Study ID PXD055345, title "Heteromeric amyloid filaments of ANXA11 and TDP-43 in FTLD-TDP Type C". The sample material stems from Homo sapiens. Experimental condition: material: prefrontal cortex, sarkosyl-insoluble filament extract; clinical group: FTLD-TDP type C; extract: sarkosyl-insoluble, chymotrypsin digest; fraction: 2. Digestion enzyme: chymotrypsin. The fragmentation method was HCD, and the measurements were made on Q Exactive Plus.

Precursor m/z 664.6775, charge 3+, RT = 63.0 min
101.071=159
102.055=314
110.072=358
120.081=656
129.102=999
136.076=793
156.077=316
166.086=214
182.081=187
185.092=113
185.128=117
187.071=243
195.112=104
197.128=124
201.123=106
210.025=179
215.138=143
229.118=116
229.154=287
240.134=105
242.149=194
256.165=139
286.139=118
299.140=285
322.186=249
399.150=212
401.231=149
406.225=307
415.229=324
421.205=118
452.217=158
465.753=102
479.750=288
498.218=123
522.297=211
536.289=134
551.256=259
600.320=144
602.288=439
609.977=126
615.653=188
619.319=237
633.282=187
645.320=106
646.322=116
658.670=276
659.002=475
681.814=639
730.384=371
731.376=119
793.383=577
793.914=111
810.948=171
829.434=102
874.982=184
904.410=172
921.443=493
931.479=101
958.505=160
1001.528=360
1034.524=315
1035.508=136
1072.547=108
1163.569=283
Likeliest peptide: TRTNEKVELQELNDRF, 99%
Mods: none; Formula: C84H138N26O30; Precursor error: +1.7 ppm; Explained intensity: 45%; Cleavages seen: 9 of 15; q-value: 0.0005; Observed mass: 1991.011 Da
Annotated peaks: 166.086 = y1; 322.186 = y2; 551.256 = y4; 793.383 = y6; 921.443 = y7; 1034.524 = y8; 1163.569 = y9; 602.288 = b5; 730.384 = b6; 415.229 = b7 2+; 479.750 = b8 2+; 536.289 = b9 2+; 600.320 = b10 2+; 904.410 = y7-NH3; 452.217 = y7-H2O 2+; 406.225 = b7-H2O 2+; 658.670 = prec-H2O 3+; 659.002 = prec-NH3 3+; 201.123 = VE-CO internal; 229.118 = VE internal; 242.149 = LQ internal; 101.071 = immonium Q; 102.055 = immonium E; 120.081 = immonium F